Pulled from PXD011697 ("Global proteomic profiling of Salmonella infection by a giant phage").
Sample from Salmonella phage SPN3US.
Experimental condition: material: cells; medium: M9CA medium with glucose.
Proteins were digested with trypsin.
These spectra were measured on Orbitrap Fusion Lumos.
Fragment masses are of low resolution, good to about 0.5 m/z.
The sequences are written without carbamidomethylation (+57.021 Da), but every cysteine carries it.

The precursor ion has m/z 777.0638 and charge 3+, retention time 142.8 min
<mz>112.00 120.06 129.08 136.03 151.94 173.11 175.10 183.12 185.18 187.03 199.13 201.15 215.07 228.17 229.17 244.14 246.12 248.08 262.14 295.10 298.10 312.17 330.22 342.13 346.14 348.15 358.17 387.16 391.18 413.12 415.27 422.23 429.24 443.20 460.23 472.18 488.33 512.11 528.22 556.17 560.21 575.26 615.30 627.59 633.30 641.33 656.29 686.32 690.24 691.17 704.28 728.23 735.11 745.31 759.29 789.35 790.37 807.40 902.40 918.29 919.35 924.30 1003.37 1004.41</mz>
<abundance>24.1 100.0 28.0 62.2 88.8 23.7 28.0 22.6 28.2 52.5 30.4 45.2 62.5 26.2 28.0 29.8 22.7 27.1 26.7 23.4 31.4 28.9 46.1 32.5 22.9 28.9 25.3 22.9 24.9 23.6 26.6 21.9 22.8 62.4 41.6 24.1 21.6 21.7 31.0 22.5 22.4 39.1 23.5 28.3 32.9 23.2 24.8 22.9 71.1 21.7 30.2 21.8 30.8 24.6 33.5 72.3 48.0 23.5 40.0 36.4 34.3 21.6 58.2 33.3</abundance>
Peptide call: FFLNTLLGMGGFIDVAGM(ox)ANPK
Confidence: fairly confident
PTMs: oxidation on M18
Elemental formula: C107H165N25O29S2
Calculated mass: 2328.1646 Da
Precursor mass error: +2.1 ppm
Intensity explained: 17%
Backbone bonds with an ion: 7 of 21
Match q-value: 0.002
Order not fixed by the main ion series: L3-I13, D14-V15, G17-M18, P21-K22
Ion assignments: y2 = 244.14, y3 = 358.17, y4 = 429.24, y6 = 633.30, y7 = 704.28, y9 = 918.29, b2 = 295.10, y1-H2O = 129.08, y6-H2O = 615.30, y7-H2O = 686.32, imm. F = 120.06